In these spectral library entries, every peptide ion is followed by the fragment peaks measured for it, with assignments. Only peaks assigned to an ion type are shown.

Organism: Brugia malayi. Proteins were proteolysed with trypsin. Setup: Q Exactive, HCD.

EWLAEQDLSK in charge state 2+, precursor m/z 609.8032
> 101.071(84) = imm Q
> 102.055(23) = a1
> 129.102(72) = y1-18
> 130.086(40) = y1-17
> 147.112(52) = y1
> 159.091(37) = imm W
> 234.144(46) = y2
> 288.133(70) = a2
> 298.118(53) = b2-18
> 316.128(37) = b2
> 347.228(22) = y3
> 411.202(43) = b3-18
> 444.171(17) = internal-AEQD
> 462.254(22) = y4
> 573.286(14) = y5-17
> 590.312(29) = y5
> 701.344(15) = y6-18
> 719.354(56) = y6
> 790.391(100) = y7
> 903.475(58) = y8
Probability correct: 99%